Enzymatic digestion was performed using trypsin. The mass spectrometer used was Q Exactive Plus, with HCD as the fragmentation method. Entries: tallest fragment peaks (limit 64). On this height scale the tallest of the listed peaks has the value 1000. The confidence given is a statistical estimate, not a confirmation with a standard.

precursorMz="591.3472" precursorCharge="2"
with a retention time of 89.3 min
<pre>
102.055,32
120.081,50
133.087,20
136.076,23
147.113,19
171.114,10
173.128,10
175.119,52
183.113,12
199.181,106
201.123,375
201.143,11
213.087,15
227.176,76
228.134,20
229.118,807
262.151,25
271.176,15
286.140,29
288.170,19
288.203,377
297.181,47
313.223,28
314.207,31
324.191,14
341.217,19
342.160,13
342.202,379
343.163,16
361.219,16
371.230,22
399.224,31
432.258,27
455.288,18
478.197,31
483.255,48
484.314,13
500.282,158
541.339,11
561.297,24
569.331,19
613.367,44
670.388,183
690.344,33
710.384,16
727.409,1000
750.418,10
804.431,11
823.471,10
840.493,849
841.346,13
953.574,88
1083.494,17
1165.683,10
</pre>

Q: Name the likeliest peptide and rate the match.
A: DLILGGLPDLR - secure

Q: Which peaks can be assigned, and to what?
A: LG internal (171.114); y1 (175.119); LI-28 internal (199.181); a2 (201.123); PD internal (213.087); LI internal (227.176); LGG internal (228.134); b2 (229.118); y2-17 (271.176); y2 (288.203); a3 (314.207); b3-18 (324.191); ILGG internal (341.217); b3 (342.202); b4 (455.288); y4-17 (483.255); y4 (500.282); b6 (569.331); y5 (613.367); y6 (670.388); y7-17 (710.384); y7 (727.409); y8-17 (823.471); y8 (840.493); y9 (953.574)